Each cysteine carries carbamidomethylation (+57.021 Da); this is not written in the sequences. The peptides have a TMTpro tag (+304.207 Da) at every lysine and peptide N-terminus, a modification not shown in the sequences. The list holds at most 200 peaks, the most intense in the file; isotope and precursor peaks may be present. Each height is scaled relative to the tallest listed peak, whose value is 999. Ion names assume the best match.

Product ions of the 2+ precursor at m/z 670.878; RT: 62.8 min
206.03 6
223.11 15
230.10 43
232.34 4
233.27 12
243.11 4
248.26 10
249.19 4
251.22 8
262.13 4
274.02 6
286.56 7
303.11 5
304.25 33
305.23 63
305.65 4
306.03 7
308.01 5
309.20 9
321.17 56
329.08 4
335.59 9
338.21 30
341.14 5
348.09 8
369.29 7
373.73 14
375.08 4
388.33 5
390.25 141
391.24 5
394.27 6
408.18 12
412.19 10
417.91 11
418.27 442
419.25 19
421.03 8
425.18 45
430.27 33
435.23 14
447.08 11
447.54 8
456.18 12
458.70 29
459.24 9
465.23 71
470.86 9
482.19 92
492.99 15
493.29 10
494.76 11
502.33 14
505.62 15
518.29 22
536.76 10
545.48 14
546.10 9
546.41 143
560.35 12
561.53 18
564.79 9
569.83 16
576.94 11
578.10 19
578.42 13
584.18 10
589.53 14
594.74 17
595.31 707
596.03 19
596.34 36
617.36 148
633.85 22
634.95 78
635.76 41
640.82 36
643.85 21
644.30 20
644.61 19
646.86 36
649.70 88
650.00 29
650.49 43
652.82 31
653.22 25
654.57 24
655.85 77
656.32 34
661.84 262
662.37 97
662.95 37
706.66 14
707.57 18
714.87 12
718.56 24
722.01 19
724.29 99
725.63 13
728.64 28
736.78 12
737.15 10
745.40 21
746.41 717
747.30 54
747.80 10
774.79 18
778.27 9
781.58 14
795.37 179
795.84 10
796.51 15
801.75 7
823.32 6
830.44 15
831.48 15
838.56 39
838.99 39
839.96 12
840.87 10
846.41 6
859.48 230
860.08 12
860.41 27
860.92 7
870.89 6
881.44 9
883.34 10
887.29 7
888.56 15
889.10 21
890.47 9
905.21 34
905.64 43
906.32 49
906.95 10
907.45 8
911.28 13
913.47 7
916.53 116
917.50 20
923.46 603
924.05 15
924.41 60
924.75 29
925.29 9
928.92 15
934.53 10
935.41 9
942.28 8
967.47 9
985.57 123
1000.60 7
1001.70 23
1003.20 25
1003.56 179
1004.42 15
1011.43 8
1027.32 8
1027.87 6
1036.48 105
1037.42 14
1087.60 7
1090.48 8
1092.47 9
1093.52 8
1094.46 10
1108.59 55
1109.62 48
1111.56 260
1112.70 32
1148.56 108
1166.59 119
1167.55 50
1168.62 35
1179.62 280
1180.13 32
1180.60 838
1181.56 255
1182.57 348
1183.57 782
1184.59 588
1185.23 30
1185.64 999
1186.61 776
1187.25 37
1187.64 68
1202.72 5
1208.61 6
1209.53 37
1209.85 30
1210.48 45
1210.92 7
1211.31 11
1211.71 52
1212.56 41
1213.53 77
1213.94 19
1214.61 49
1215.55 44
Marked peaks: y2+ 338.21, y3+ 425.18, y4+ 482.19, y5+ 595.31, y6+ 724.29, y7+ 795.37, y8+ 923.46, b1+ 418.27, b2+ 546.41, b3+ 617.36, b4+ 746.41, b5+ 859.48, b6+ 916.53, b7+ 1003.56, b8+ 1166.59, y2-NH3+ 321.17, y4-NH3+ 465.23, b7-H2O+ 985.57, b8-H2O+ 1148.56, a1+ 390.25, a2+ 518.29, prec-H2O++ 661.84, b1+ isotope 419.25, b4+ isotope 747.30, b6+ isotope 917.50, b7+ isotope 1004.42, b8+ isotope 1167.55
Ranked matches: {"IQAELGSYR": 0.99}
Mods: only the fixed ones; Chemical formula: C53[13C]7H98N14[15N]2O18; Explained intensity: 36%; Source protein: Preprotein translocase subunit SecA (KY5_3018, A0A291Q940); Organism: Streptomyces formicae; Order taken from the database: none

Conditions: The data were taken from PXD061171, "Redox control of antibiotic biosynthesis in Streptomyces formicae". The material is from Streptomyces formicae. Experimental condition: material: whole-cell biomass; medium: SFM agar; time: 5 days growth. Digestion: trypsin. Mass spectrometer: Orbitrap Eclipse. Fragmentation method: CID. Fragment m/z values are accurate only to about 0.5.